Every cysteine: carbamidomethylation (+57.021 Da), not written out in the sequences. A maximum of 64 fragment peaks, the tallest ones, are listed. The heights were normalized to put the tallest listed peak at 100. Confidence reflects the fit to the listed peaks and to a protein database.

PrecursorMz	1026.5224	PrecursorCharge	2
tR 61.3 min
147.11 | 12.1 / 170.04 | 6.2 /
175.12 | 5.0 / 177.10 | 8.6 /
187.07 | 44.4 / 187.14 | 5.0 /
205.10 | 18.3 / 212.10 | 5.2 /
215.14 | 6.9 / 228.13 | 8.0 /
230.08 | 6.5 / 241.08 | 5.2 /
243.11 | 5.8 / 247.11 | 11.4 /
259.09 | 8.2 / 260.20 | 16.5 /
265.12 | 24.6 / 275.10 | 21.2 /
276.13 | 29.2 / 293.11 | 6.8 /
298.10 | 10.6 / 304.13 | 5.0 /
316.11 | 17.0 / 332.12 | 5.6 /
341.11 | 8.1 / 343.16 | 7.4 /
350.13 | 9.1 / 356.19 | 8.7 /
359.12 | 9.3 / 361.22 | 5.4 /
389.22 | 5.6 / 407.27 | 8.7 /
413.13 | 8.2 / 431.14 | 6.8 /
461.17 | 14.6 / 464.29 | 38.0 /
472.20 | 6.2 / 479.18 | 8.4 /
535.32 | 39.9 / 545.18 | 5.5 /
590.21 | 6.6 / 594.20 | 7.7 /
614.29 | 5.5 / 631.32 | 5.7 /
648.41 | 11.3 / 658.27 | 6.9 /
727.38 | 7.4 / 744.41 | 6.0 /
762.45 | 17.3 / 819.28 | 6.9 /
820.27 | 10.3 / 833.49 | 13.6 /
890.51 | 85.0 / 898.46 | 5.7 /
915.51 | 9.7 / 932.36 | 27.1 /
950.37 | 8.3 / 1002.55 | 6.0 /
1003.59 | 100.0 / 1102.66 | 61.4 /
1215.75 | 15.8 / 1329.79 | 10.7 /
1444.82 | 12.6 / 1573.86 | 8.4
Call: EYGQ[Deamidated]EDNLVLGANIAGFLK
Probability: 99%
Modifications: deamidation on Q4
Theoretical neutral mass: 2051.0211 Da
Precursor mass error: +4.4 ppm
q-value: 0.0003
Source protein: Glutamate dehydrogenase (Cthe_0374, A3DCD3)
Position in protein: 416-434
Observed mass: 2051.030 Da
Residues the ladder does not order: E1-Y2
Ions assigned:
147.11 → y1
260.20 → y2
407.27 → y3
464.29 → y4
535.32 → y5
648.41 → y6
762.45 → y7
833.49 → y8
890.51 → y9
1003.59 → y10
1102.66 → y11
1215.75 → y12
1329.79 → y13
1444.82 → y14
1573.86 → y15
293.11 → b2
350.13 → b3
479.18 → b4
950.37 → b8
275.10 → b2-H2O
332.12 → b3-H2O
461.17 → b4-H2O
590.21 → b5-H2O
819.28 → b7-H2O
820.27 → b7-NH3
932.36 → b8-H2O
265.12 → a2
177.10 → internal GF-CO
187.07 → internal GQ[Deamidated]
205.10 → internal GF
228.13 → internal NL
230.08 → internal DN
241.08 → internal Q[Deamidated]E-H2O
243.11 → internal GAN
259.09 → internal Q[Deamidated]E
276.13 → internal AGF
298.10 → internal GQ[Deamidated]E-H2O
316.11 → internal GQ[Deamidated]E
341.11 → internal EDN-H2O
343.16 → internal DNL
356.19 → internal LGAN
359.12 → internal EDN
389.22 → internal IAGF
431.14 → internal GQ[Deamidated]ED
472.20 → internal EDNL

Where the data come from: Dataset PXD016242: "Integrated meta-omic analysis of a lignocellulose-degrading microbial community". Experimental condition: organism: SEM1b microbial consortium (Ruminiclostridium thermocellum, Coprothermobacter proteolyticus, Methanothermobacter thermautotrophicus and others); material: cells from culture; medium: spruce cellulose medium; time: 23 h. The proteins underwent trypsin digestion. Recorded with HCD fragmentation (instrument: Q Exactive).